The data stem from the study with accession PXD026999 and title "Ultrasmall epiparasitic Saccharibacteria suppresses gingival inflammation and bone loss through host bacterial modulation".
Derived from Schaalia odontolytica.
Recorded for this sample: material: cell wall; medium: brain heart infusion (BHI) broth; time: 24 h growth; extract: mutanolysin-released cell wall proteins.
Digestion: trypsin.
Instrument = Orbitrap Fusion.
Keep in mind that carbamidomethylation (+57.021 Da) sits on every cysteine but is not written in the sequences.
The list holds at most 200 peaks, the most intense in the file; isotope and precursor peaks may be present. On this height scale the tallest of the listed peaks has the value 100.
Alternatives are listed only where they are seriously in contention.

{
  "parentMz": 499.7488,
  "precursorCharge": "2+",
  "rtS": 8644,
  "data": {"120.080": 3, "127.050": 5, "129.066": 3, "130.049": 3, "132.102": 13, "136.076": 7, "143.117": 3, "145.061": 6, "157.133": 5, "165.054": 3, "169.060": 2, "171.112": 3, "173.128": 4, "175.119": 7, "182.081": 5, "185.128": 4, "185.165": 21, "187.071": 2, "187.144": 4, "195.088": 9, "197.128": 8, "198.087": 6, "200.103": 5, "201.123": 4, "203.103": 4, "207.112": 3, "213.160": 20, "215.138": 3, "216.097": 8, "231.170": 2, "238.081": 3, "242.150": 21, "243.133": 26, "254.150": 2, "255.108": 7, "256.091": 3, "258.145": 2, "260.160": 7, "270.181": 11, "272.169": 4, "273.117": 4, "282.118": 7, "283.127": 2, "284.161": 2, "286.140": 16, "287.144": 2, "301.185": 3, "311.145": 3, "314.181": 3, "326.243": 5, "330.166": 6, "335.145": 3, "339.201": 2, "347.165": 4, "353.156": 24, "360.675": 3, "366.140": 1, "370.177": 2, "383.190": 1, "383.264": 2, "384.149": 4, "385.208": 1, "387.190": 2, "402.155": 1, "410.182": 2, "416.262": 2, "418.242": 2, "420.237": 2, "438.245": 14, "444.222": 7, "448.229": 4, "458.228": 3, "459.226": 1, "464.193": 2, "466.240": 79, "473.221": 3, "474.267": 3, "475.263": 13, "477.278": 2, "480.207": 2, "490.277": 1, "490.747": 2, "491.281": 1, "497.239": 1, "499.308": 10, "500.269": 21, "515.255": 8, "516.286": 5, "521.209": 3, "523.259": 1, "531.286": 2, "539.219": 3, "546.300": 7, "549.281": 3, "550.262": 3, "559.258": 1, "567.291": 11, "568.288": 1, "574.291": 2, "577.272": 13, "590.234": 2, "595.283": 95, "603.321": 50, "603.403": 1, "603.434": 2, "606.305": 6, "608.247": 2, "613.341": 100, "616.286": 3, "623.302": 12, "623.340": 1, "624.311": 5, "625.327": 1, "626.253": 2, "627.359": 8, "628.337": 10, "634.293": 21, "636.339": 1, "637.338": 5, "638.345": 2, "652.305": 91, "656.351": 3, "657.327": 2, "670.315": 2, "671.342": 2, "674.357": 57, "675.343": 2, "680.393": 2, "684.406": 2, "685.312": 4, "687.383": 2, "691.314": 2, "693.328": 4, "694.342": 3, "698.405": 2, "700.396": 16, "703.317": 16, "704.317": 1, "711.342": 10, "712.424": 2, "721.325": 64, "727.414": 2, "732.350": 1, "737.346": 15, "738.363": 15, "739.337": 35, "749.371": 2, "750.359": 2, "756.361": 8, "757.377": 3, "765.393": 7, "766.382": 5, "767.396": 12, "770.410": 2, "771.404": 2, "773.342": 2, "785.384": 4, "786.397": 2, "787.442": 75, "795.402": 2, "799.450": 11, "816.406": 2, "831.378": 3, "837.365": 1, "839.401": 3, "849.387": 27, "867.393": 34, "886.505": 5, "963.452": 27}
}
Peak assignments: 132.10 is y1; 260.16 is y2; 195.09 is b2; 282.12 is b3; 353.16 is b4; 466.24 is b5; 595.28 is b6; 652.31 is b7; 739.34 is b8; 867.39 is b9; 242.15 is y2-H2O; 243.13 is y2-NH3; 330.17 is y3-NH3; 387.19 is y4-NH3; 335.15 is b4-H2O; 448.23 is b5-H2O; 577.27 is b6-H2O; 634.29 is b7-H2O; 721.33 is b8-H2O; 849.39 is b9-H2O; 438.25 is a5; 567.29 is a6; 624.31 is a7; 711.34 is a8; 839.40 is a9; 490.75 is p-H2O++; 127.05 is int GS-H2O; 145.06 is int GS; 157.13 is int AL-CO; 169.06 is int EG-H2O; 185.13 is int AL; 187.07 is int EG; 198.09 is int SQ-H2O; 216.10 is int SQ; 255.11 is int GSQ-H2O; 273.12 is int GSQ
First choice: HGSALEGSQL (0.99)
Modifications: none; Formula: C41H67N13O16; Calculated mass: 997.4829 Da; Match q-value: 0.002; From protein: Alanine--tRNA ligase (alaS, A0A857A6L0); Location: 622-631; Protein's organism: Schaalia odontolytica; Precursor neutral mass: 997.483 Da; Order taken from the database: H1-G2